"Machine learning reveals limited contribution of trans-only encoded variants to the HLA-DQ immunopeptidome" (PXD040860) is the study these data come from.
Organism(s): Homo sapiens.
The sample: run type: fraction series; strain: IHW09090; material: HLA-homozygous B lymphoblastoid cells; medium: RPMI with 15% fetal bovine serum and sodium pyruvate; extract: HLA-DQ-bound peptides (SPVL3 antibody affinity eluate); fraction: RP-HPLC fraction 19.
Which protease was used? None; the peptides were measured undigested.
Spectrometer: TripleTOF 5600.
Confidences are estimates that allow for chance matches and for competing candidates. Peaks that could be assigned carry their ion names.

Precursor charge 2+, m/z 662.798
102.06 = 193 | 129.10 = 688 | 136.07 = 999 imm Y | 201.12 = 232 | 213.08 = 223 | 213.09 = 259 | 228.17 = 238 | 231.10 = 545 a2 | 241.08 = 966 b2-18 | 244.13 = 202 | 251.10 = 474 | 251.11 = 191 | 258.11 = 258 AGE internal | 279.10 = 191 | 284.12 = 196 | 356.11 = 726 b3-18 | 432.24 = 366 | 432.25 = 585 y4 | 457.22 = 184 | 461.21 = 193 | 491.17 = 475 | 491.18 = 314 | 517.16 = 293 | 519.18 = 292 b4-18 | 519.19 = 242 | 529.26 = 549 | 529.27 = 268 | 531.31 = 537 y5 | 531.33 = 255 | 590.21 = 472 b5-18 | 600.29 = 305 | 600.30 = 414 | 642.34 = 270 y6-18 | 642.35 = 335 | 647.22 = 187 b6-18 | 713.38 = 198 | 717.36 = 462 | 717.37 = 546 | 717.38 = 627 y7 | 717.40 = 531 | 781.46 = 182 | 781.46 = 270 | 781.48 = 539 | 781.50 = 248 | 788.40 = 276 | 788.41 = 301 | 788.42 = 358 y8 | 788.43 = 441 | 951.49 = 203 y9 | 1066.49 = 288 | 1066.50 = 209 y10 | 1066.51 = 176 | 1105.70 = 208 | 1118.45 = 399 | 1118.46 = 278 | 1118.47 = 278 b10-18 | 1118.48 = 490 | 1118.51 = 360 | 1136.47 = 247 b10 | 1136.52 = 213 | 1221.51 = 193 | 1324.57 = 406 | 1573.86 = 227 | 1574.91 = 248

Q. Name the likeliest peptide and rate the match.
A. EEDYAGEVKDLG (0.99)